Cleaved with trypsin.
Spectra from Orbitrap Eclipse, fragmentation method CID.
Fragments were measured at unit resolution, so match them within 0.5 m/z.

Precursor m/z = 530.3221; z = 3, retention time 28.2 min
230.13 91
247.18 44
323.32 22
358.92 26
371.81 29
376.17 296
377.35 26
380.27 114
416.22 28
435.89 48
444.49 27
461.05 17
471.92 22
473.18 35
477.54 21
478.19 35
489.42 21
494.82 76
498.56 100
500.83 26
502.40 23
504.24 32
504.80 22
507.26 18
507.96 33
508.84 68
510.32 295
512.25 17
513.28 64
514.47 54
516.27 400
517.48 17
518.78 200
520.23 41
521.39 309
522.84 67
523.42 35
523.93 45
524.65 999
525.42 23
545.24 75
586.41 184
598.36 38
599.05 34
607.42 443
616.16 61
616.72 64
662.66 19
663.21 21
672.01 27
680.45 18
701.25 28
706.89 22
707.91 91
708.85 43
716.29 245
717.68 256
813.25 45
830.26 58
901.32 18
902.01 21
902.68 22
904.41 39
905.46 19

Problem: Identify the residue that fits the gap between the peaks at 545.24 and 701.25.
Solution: Here the gap is 156.01, a match for arginine (R) with its residue mass of 156.10.

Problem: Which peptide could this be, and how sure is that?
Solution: (tmt)-SVERENIRK(tmt)
Confidence: very high

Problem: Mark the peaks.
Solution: 376.17 is y1, 377.35 is y1+i, 380.27 is y4²⁺, 416.22 is b2, 522.84 is y6²⁺, 524.65 is prec-H2O³⁺, 545.24 is b3, 607.42 is b8²⁺, 701.25 is b4, 830.26 is b5

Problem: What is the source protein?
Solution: Protein FAM136A (Fam136a, Q9CR98), residues 19 to 27.

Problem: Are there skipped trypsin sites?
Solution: The enzyme failed to cut after R4 and R8, giving a count of 2.

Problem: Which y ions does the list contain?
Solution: y1, y4 and y6.

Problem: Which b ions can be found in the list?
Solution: b2, b3, b4, b5 and b8.